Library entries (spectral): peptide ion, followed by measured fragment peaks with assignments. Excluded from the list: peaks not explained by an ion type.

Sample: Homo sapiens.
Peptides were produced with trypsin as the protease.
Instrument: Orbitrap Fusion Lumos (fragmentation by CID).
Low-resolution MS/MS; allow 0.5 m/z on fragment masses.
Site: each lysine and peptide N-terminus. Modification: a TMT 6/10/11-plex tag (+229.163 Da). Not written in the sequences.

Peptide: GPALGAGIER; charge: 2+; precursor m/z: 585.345
  259.18   6 [a1]
  287.17   35 [b1]
  455.12   25 [b3]
  457.14   9 [y4-NH3]
  540.15   13 [a4]
  545.20   9 [y5]
  568.22   44 [b4]
  569.35   18 [b4 isotope]
  576.38   88 [prec-H2O 2+]
  602.14   27 [y6]
  603.15   8 [y6 isotope]
  625.45   29 [b5]
  696.33   29 [b6]
  698.25   11 [y7-NH3]
  715.42   15 [y7]
  753.31   62 [b7]
  754.40   12 [b7 isotope]
  838.42   9 [a8]
  866.43   43 [b8]
  867.42   10 [b8 isotope]
  883.33   52 [y9]
  884.31   15 [y9 isotope]
  967.49   7 [a9]
  995.56   100 [b9]
Assignment confidence: almost certain, 99%

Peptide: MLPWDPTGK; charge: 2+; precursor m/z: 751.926
  333.17   5 [a1]
  361.09   18 [b1]
  362.00   2 [b1 isotope]
  376.18   2 [y1]
  433.22   3 [y2]
  446.15   5 [a2]
  474.13   33 [b2]
  475.15   3 [b2 isotope]
  571.78   4 [y8 2+]
  613.25   2 [y4-H2O]
  631.29   100 [y4]
  632.41   14 [y4 isotope]
  872.30   72 [b5]
  873.32   19 [b5 isotope]
  932.51   2 [y6]
  1029.42   40 [y7]
  1030.42   11 [y7 isotope]
  1142.45   6 [y8]
  1143.58   2 [y8 isotope]
Assignment confidence: almost certain, 99%

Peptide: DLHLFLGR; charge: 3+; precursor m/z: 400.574
  298.21   98 [b3 2+]
  303.11   9 [y5 2+]
  345.11   91 [y3 or b1]
  354.70   51 [b4 2+]
  372.07   58 [y6 2+]
  394.60   14 [prec-H2O 3+]
  428.19   100 [y7 2+ or b5 2+]
  458.03   29 [b2]
  459.09   5 [b2 isotope]
  492.11   78 [y4]
  493.07   15 [y4 isotope]
  595.08   37 [b3]
  596.22   6 [b3 isotope]
  605.17   57 [y5]
  606.27   10 [y5 isotope]
Assignment confidence: highly likely, 95%

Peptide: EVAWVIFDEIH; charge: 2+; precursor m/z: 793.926
  269.15   11 [y2]
  359.11   7 [b1]
  380.00   7 [y3-H2O]
  398.04   9 [y3]
  458.13   7 [b2]
  513.16   12 [y4]
  529.15   17 [b3]
  660.15   23 [y5]
  687.28   8 [a4]
  715.25   37 [b4]
  784.98   55 [prec-H2O 2+]
  814.30   76 [b5]
  815.48   21 [b5 isotope]
  872.22   7 [y7]
  927.40   76 [b6]
  928.45   20 [b6 isotope]
  1058.40   7 [y8]
  1074.48   24 [b7]
  1189.38   26 [b8]
  1190.37   18 [b8 isotope]
  1318.48   69 [b9]
  1319.52   35 [b9 isotope]
  1403.65   7 [a10]
  1431.61   100 [b10]
  1432.56   53 [b10 isotope]
Assignment confidence: almost certain, 99%